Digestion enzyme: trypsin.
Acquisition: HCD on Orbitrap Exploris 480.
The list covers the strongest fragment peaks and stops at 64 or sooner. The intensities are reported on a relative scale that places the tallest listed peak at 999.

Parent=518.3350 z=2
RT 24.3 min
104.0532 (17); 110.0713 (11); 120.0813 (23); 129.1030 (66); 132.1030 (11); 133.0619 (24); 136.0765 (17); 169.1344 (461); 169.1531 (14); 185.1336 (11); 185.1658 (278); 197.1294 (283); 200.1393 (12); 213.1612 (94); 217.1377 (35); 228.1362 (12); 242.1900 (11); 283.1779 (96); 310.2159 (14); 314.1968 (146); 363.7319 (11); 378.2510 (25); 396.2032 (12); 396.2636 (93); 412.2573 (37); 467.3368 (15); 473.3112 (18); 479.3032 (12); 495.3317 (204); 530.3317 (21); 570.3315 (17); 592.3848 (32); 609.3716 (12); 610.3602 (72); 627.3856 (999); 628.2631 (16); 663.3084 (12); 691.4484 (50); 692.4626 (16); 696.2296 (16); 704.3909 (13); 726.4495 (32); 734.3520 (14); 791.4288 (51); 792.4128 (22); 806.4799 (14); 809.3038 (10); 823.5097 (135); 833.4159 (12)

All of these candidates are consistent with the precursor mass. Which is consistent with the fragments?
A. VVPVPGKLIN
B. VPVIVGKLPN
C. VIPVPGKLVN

Answer: C
Looking at matched b and y ions, we get 1 for A, 4 for B and 12 for C.

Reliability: 99%
Ions assigned: y1 (133.0619), int PV-CO (169.1344), a2 (185.1658), int PV (197.1294), b2 (213.1612), int KL (242.1900), int PGK (283.1779), b3 (310.2159), y6 2+ (314.1968), y7 2+ (363.7319), int PGKL (396.2636), y8 2+ (412.2573), y4 (473.3112), int PVPGK (479.3032), int PGKLV (495.3317), y5 (530.3317), int PVPGKL (592.3848), y6-NH3 (610.3602), y6 (627.3856), b7 (691.4484), y7 (726.4495), y8-NH3 (806.4799), y8 (823.5097)